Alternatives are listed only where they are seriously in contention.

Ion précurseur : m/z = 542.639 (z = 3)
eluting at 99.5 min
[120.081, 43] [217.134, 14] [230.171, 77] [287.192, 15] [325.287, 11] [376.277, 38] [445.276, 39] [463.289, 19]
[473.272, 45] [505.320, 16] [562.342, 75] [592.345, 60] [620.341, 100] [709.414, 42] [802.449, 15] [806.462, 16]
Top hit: [+229.1629]-GWFISPFGEK[+229.1629]
Confidence in the match: 0.99
Lower-ranked matches: none
Mods: a TMT 6/10/11-plex tag on the N-terminus and a TMT 6/10/11-plex tag on K10
Protein match: Anion exchange protein (slc4a1a, Q7ZZJ7)
Position in protein: 656-665
Organism: Danio rerio
Neutral mass: 1624.895 Da
Residues whose order the peaks leave open: I4-S5
Annotated peaks:
[120.081, 43] [immonium F] [217.134, 14] [n/a] [230.171, 77] [tag ion] [287.192, 15] [b1] [325.287, 11] [n/a] [376.277, 38] [y1] [445.276, 39] [a2] [463.289, 19] [n/a]
[473.272, 45] [b2] [505.320, 16] [y2] [562.342, 75] [y3] [592.345, 60] [a3] [620.341, 100] [b3] [709.414, 42] [y4] [802.449, 15] [b5-H2O] [806.462, 16] [y5]

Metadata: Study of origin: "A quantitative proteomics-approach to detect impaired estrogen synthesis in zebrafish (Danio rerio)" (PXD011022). Material from Danio rerio was analysed. Recorded for this sample: material: liver; time: 21 days exposure. Digested with trypsin. Instrument = Q Exactive.